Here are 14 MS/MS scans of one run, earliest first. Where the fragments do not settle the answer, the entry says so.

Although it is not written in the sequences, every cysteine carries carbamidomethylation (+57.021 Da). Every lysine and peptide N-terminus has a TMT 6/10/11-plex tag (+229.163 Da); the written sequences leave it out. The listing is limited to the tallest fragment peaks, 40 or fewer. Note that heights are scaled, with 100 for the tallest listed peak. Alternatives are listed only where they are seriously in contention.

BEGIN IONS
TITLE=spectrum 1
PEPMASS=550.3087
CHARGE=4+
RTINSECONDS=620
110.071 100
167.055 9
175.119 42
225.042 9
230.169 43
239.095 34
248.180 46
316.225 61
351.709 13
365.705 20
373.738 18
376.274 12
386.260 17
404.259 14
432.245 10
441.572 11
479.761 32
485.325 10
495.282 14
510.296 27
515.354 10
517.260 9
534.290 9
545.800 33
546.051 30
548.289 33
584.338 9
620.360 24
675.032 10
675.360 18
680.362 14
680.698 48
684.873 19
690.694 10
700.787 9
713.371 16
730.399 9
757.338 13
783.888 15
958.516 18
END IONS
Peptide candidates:
1. RSQEVEHLNEDVKR picked at isotope +1 (prob. 0.99)
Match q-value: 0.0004; From protein: Nucleoprotein TPR (TPR, A0A8V0ZIK0)
Assigned peaks:
175.12: y1
316.23: y3^2
373.74: y4^2
495.28: y6^2
684.87: y9^2
730.40: b4
365.71: b4^2
958.52: b6
479.76: b6^2
548.29: b7^2
441.57: b9^3
783.89: b11^2
675.03: b13^3
515.35: y2-17
584.34: b3-17
713.37: b4-17
545.80: precursor-17^4
110.07: immonium H
230.17: cleaved tag
546.05: precursor-17^4 M+1

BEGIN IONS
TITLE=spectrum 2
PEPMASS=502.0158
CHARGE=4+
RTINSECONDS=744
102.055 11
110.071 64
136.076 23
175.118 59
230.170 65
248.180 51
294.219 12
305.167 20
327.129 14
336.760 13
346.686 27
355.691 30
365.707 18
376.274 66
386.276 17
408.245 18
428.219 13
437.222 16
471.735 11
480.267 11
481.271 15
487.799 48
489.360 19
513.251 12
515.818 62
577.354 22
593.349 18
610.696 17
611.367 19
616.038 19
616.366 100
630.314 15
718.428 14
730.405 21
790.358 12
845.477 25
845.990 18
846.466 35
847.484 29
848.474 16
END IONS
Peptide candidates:
1. NHQTYSTEPNN[Deamidated]LK (prob. 0.45)
2. NHQTYSTEPN[Deamidated]NLK (prob. 0.45)
From protein: Large ribosomal subunit protein eL28 (RCJMB04_34p20, Q5F346)
Assigned peaks (best match):
376.27: y1
489.36: y2
718.43: y4
408.25: y5^2
481.27: b2
305.17: b3^2
355.69: b4^2
437.22: b5^2
346.69: b4-18^2
428.22: b5-18^2
471.74: b6-18^2
327.13: internal-PNN[Deamidated]
102.06: immonium E
110.07: immonium H
136.08: immonium Y
230.17: cleaved tag

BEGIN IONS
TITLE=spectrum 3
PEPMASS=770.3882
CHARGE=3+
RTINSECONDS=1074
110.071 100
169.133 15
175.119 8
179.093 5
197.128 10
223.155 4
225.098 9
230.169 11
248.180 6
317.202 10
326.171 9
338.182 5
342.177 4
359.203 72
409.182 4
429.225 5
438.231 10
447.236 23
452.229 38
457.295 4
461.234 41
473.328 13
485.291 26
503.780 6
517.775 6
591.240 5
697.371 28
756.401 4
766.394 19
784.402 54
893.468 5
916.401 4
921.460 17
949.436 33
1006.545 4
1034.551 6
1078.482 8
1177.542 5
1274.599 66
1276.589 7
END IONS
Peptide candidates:
1. SPAPN[Deamidated]SHIPVEPSQYDPSR picked at isotope +1 (prob. 0.85)
2. another sequence or form (prob. 0.15)
From protein: DNA ligase 1 (LIG1, A0A8V0XK84)
Assigned peaks:
175.12: y1
359.20: y3
949.44: y8
1078.48: y9
1177.54: y10
1274.60: y11
317.20: b1
485.29: b3
697.37: b5
784.40: b6
921.46: b7
461.23: b7^2
1034.55: b8
517.78: b8^2
342.18: y3-17
766.39: b6-18
452.23: b7-18^2
457.30: a3
893.47: a7
1006.55: a8
169.13: internal-PV-28
197.13: internal-PV
225.10: internal-SH
326.17: internal-PVE
338.18: internal-SHI
591.24: internal-PSQYD
110.07: immonium H
230.17: cleaved tag

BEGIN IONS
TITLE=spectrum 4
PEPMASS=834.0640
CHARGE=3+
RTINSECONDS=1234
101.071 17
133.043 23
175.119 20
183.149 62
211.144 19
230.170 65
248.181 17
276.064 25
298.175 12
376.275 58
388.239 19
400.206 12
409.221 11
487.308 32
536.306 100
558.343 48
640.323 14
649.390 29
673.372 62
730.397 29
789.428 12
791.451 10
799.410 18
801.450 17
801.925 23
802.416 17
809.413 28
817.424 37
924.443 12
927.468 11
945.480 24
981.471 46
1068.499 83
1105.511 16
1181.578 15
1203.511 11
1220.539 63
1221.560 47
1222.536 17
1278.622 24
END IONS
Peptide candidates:
1. GTVADGSQCDPISGDCLCK picked at isotope +2 (prob. 0.99)
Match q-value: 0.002
Assigned peaks:
376.28: y1
536.31: y2
649.39: y3
809.41: y4
924.44: y5
981.47: y6
1068.50: y7
1181.58: y8
1278.62: y9
388.24: b2
487.31: b3
558.34: b4
673.37: b5
730.40: b6
817.42: b7
945.48: b8
1105.51: b9
1220.54: b10
799.41: b7-18
927.47: b8-18
1203.51: b10-17
789.43: a7
183.15: internal-PI-28
211.14: internal-PI
276.06: internal-CD
298.18: internal-PIS
101.07: immonium Q
133.04: immonium C(cam)
230.17: cleaved tag

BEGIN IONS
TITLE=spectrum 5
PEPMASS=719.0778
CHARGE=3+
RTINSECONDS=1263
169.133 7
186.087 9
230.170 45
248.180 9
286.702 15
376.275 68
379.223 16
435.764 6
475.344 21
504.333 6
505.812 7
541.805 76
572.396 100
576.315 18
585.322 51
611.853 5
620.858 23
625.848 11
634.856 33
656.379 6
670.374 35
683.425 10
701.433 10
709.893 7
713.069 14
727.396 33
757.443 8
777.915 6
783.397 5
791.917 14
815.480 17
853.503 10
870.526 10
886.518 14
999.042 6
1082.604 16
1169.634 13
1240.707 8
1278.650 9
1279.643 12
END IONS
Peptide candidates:
1. LREELPDSVANEPVK picked at isotope +1 (prob. 0.99)
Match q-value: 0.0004
Assigned peaks:
376.28: y1
475.34: y2
572.40: y3
286.70: y3^2
701.43: y4
815.48: y5
886.52: y6
757.44: b4
379.22: b4^2
870.53: b5
435.76: b5^2
1082.60: b7
541.81: b7^2
1169.63: b8
585.32: b8^2
634.86: b9^2
670.37: b10^2
727.40: b11^2
791.92: b12^2
683.43: y4-18
853.50: b5-17
576.32: b8-18^2
625.85: b9-18^2
783.40: b12-17^2
713.07: precursor-17^3
186.09: internal-AN
230.17: cleaved tag

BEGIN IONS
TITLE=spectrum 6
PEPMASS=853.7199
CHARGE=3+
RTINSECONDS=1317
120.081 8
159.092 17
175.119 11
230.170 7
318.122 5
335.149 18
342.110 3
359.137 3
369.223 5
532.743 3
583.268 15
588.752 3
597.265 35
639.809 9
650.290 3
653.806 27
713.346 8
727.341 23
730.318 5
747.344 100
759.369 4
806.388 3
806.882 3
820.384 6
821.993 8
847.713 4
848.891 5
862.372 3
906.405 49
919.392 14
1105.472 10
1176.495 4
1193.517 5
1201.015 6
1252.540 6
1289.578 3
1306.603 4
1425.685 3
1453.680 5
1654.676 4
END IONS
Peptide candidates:
1. TCRECQELFWGDPSVECR picked at isotope +1 (prob. 0.99)
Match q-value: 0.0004; From protein: Laminin subunit beta-1 (LAMB1, A0A8V0Y380)
Assigned peaks:
175.12: y1
335.15: y2
650.29: y5
747.34: y6
862.37: y7
919.39: y8
1105.47: y9
1252.54: y10
532.74: b6^2
1193.52: b7
597.27: b7^2
1306.60: b8
653.81: b8^2
1453.68: b9
727.34: b9^2
820.38: b10^2
848.89: b11^2
906.41: b12^2
318.12: y2-17
730.32: y6-17
759.37: b4-17
1176.50: b7-17
588.75: b7-17^2
1289.58: b8-17
1425.69: a9
847.71: precursor-17^3
359.14: internal-WGD
120.08: immonium F
159.09: immonium W
230.17: cleaved tag

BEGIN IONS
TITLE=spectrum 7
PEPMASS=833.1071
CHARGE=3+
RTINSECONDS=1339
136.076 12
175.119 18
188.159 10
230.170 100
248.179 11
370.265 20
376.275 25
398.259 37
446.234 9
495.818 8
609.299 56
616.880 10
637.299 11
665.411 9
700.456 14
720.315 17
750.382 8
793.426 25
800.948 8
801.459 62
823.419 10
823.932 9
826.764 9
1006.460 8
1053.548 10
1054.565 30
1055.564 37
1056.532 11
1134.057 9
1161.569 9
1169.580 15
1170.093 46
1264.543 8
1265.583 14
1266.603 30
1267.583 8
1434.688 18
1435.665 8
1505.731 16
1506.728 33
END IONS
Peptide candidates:
1. NCTCGLAEELEQEKK picked at isotope +1 (prob. 0.70)
2. another sequence or form (prob. 0.30)
Assigned peaks:
376.28: y1
495.82: y4^2
616.88: y6^2
1006.46: b7
1264.54: b9
826.76: precursor-18^3
230.17: cleaved tag

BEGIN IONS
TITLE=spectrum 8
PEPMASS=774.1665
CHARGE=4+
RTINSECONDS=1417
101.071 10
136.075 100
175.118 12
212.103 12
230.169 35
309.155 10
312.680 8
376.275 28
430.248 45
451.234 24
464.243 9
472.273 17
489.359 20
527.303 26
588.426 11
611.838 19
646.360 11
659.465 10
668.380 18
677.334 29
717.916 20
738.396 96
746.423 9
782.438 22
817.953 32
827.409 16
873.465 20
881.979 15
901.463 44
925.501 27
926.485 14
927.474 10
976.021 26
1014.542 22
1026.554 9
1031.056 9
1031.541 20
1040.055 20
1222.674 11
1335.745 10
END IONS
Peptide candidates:
1. AEPPNYLQTSQAEVLSTKPNYQR picked at isotope +1 (prob. 0.99)
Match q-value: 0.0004
Assigned peaks:
175.12: y1
677.33: y5
1222.67: y8
611.84: y8^2
1335.75: y9
668.38: y9^2
717.92: y10^2
782.44: y11^2
817.95: y12^2
881.98: y13^2
925.50: y14^2
976.02: y15^2
1040.06: y16^2
430.25: b2
527.30: b3
738.40: b5
901.46: b6
1014.54: b7
873.47: y13-17^2
1031.06: y16-18^2
1031.54: y16-17^2
212.10: internal-PN
309.16: internal-PPN
101.07: immonium Q
136.08: immonium Y
230.17: cleaved tag

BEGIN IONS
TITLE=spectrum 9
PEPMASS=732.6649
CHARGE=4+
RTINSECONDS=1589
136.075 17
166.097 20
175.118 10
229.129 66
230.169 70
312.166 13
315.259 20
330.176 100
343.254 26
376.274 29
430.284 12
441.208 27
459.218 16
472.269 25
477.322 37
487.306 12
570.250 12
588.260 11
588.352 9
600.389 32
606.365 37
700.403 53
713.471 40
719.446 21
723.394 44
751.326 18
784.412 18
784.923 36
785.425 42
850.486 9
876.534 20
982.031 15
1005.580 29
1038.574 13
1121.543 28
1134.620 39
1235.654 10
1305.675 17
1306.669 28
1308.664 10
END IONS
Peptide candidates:
1. NQPSQPSNEKPPSLLMIETK picked at isotope +2 (prob. 0.90)
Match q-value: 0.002; From protein: U2 snRNP-associated SURP motif-containing protein (U2SURP, A0A8V0YTU7)
Assigned peaks:
376.27: y1
477.32: y2
606.37: y3
719.45: y4
850.49: y5
472.27: b2
784.41: b5
784.92: b10^2
982.03: b14^2
1038.57: b15^2
588.35: y3-18
441.21: internal-QPSQ
230.17: cleaved tag
785.43: b10^2 M+1

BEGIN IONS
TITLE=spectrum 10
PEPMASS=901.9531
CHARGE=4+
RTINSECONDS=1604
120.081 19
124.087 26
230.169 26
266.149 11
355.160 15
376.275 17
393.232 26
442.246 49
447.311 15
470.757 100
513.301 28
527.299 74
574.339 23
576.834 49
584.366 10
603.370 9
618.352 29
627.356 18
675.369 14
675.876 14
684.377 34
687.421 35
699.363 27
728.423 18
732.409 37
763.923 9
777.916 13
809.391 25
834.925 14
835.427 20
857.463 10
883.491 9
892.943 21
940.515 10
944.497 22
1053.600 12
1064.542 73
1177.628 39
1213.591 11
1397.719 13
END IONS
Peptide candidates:
1. GSSLLFDDLPPASSSDAASSAPEQVSEGSHAK picked at isotope +2 (prob. 0.90)
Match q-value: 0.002; From protein: Integrin-linked kinase-associated serine/threonine phosphatase 2C (ILKAP, E1BYA9)
Assigned peaks:
376.28: y1
447.31: y2
584.37: y3
728.42: y5
857.46: y6
944.50: y7
1397.72: y11
699.36: y11^2
892.94: y16^2
1213.59: y23^2
809.39: y23^3
574.34: b4
687.42: b5
1064.54: b8
1177.63: b9
266.15: internal-PPA
355.16: internal-PEQ
120.08: immonium F
230.17: cleaved tag

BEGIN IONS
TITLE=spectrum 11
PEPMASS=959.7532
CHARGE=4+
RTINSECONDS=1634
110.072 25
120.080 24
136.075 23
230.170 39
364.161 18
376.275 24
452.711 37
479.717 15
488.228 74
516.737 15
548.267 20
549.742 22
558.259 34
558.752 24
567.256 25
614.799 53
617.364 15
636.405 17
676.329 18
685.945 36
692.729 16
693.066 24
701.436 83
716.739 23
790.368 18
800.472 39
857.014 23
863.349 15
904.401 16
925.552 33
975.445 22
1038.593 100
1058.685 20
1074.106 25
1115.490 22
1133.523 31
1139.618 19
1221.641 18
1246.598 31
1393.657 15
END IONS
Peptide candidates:
1. SACQNNAGTLFYMAPEHLNDVNVKPVEK picked at isotope +2 (prob. 0.99)
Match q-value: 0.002
Assigned peaks:
376.28: y1
701.44: y4
1058.69: y5
636.41: y7^2
685.95: y8^2
800.47: y10^2
857.01: y11^2
925.55: y12^2
617.36: y12^3
1038.59: y14^2
692.73: y14^3
1074.11: y15^2
1139.62: y16^2
548.27: b3
676.33: b4
790.37: b5
904.40: b6
975.45: b7
1133.52: b9
1246.60: b10
1393.66: b11
1115.49: b9-18
364.16: internal-PEH
110.07: immonium H
120.08: immonium F
136.08: immonium Y
230.17: cleaved tag
693.07: y14^3 M+1

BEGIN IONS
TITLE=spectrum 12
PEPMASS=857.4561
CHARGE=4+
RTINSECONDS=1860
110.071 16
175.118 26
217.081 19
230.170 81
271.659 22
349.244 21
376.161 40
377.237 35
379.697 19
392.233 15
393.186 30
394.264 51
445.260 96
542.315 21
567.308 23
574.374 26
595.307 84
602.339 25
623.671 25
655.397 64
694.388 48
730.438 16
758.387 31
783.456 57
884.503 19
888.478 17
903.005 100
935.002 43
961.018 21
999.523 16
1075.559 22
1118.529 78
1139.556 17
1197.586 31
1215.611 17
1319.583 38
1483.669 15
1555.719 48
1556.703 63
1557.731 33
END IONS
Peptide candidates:
1. TNPLQTDESLLDPFGAKPFHPPELM[Oxidation]R picked at isotope +2 (prob. 0.80)
2. TNPLQTDESLLDPFGAKPFHP[Oxidation]PELMR picked at isotope +2 (prob. 0.05)
3. TNPLQTDESLLDPFGAKPFHPP[Oxidation]ELMR picked at isotope +2 (prob. 0.05)
Same sequence; the site is what is uncertain.
From protein: non-specific serine/threonine protein kinase (BMP2K, E1C764)
Assigned peaks (best match):
175.12: y1
758.39: y6
379.70: y6^2
1139.56: y9
935.00: y14^2
623.67: y14^3
445.26: b2
542.32: b3
655.40: b4
783.46: b5
884.50: b6
999.52: b7
1215.61: b9
694.39: y6-64
1075.56: y9-64
903.01: y14-64^2
1197.59: b9-18
110.07: immonium H
230.17: cleaved tag

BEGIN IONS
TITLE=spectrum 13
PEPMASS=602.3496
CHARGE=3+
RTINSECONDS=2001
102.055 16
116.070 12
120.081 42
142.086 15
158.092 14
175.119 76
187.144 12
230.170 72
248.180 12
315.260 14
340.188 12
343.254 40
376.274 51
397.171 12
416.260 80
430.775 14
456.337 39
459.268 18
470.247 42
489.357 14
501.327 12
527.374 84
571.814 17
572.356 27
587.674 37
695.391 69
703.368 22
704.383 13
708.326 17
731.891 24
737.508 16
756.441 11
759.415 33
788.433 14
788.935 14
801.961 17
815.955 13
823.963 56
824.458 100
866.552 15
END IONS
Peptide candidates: not identified

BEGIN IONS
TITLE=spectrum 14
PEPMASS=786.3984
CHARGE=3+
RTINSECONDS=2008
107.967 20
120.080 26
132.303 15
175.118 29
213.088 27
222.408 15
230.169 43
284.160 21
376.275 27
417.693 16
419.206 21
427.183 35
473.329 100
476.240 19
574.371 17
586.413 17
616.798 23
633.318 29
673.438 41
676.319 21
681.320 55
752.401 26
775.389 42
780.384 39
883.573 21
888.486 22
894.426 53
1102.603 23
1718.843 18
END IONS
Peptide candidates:
1. MTGGGFGGCTVTLLVAEATER picked at isotope +1 (prob. 0.90)
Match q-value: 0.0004; From protein: Galactokinase (GALK1, A0A8V1AMB6)
Assigned peaks:
175.12: y1
476.24: y4
676.32: y6
775.39: y7
1102.60: y10
633.32: b5
780.38: b6
894.43: b8
120.08: immonium F
230.17: cleaved tag

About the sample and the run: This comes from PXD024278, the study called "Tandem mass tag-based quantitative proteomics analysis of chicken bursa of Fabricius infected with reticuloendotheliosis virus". Species sampled: Gallus gallus. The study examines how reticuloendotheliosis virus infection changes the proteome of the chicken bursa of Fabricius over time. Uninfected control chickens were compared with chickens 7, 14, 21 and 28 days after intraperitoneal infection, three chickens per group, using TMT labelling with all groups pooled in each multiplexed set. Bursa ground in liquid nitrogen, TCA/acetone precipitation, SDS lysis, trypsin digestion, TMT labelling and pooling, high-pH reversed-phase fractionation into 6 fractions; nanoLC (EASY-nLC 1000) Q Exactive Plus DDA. Recorded for this sample: strain: specific-pathogen-free chicken; material: bursa of Fabricius; fraction: 5. Protein cleavage by trypsin. Run on Q Exactive Plus, fragmented with HCD.